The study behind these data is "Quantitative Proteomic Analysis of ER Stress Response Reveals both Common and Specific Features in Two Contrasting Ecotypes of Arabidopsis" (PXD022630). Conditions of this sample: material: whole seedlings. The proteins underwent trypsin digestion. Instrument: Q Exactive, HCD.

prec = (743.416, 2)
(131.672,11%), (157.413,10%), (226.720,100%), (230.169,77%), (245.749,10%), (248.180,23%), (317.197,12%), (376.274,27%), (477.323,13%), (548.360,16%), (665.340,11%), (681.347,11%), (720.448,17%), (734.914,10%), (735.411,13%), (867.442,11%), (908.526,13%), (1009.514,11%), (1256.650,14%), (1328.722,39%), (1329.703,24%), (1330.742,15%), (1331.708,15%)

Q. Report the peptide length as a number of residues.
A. 10 amino acid residues.

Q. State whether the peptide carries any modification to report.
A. Yes. Modification entry: a TMT 6/10/11-plex tag on the N-terminus and a TMT 6/10/11-plex tag on K10.

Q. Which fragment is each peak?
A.
230.169: tag ion
317.197: b1
376.274: y1
477.323: y2
548.360: y3
665.340: b4
720.448: y5
734.914: p-NH3++
735.411: p-NH3++ iso1
867.442: b6
908.526: y7
1009.514: b8

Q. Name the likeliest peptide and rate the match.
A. [TMT6plex]-SFNSTTAATK[TMT6plex]
Probability: 0.99
Runners-up: none